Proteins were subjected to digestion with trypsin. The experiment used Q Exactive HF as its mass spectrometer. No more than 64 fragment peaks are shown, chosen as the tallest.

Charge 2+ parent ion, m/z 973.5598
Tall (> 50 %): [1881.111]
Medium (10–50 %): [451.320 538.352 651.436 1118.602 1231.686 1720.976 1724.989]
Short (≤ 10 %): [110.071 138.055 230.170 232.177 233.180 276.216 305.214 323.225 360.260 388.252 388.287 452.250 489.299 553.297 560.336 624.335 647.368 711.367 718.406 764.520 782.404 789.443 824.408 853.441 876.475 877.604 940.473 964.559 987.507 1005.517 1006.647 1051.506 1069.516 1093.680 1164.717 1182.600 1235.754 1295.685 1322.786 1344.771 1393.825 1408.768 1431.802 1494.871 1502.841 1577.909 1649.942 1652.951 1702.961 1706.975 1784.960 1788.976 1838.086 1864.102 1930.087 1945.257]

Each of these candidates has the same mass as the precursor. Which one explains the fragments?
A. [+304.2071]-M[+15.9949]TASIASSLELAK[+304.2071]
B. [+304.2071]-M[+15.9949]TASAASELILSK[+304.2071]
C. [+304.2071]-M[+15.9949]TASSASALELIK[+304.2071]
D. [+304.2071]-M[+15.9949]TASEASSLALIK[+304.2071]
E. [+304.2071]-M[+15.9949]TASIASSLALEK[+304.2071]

Answer: B
How many b and y ions does each candidate match? 9 for A, 23 for B, 9 for C, 9 for D and 9 for E.

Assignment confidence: near certain
Annotation:
651.436	y3
538.352	y2
451.320	y1
1118.602	b9-CH4SO
1231.686	b10-CH4SO
1182.600	b9
1295.685	b10
764.520	y4
1005.517	b8-CH4SO
1393.825	y11
1344.771	b11-CH4SO
1093.680	y7
877.604	y5
1069.516	b8
789.443	b6-CH4SO
1164.717	y8
853.441	b6
305.214	tag ion
1322.786	y10
452.250	b1
718.406	b5-CH4SO
1235.754	y9
782.404	b5
1408.768	b11
624.335	b3
647.368	b4-CH4SO
711.367	b4
1494.871	y12
1006.647	y6
876.475	b7-CH4SO
560.336	b3-CH4SO
1431.802	b12-CH4SO
964.559	p-H2O++
553.297	b2
940.473	b7
489.299	b2-CH4SO
1051.506	b8-H2O